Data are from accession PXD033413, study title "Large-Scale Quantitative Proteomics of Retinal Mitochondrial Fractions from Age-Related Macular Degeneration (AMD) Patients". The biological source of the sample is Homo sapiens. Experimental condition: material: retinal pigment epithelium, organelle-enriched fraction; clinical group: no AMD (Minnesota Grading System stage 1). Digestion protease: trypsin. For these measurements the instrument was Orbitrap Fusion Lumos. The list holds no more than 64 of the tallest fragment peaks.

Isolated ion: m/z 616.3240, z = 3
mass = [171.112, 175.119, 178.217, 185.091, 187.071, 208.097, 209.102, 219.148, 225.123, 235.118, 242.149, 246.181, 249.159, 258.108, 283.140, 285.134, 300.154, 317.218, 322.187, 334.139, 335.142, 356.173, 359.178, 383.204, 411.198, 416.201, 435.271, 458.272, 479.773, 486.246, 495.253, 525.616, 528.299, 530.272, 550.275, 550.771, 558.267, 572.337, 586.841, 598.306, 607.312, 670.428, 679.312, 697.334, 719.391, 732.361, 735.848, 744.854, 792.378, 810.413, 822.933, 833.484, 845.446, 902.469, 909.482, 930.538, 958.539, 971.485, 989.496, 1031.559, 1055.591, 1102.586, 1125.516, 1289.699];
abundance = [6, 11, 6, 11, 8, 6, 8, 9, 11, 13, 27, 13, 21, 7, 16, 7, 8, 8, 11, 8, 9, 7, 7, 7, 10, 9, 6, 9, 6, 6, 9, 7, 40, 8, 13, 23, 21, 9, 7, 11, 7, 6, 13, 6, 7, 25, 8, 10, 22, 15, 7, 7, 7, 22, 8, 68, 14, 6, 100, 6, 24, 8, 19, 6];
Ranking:
  TTAHFPHPPQC[Carbamidomethyl]TLLVK (confidence 0.90)
PTMs: carbamidomethylation on C11
Chemical formula: C84H131N23O22S
Calculated mass: 1845.9560 Da
Error: -3.1 ppm
Explained intensity: 27%
Backbone bonds with an ion: 7 of 15
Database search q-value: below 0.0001
Protein match: ER membrane protein complex subunit 1 (EMC1, Q8N766)
Residues: 577-592
Order not shown by the fragments: A3-H4, P6-H7, P9-L13, V15-K16
Annotation: b2-H2O+ at 185.091, y2+ at 246.181, internal AHF at 356.173, a4+ at 383.204, b4+ at 411.198, y8++ at 479.773, y9++ at 528.299, a5+ at 530.272, b5+ at 558.267, b12-H2O++ at 679.312, internal PPQC[Carbamidomethyl]TL at 697.334, b13-H2O++ at 735.848, b13++ at 744.854, b7+ at 792.378, y14++ at 822.933, y8+ at 958.539, y9+ at 1055.591, y11+ at 1289.699
Looks chimeric with: LQSGIC[Carbamidomethyl]HLFR (2+, m/z 615.82): y1+ at 175.119, b2+ at 242.149, y2+ at 322.187, y3+ at 435.271, y5+ at 732.361, y6+ at 845.446, y7+ at 902.469, y8+ at 989.496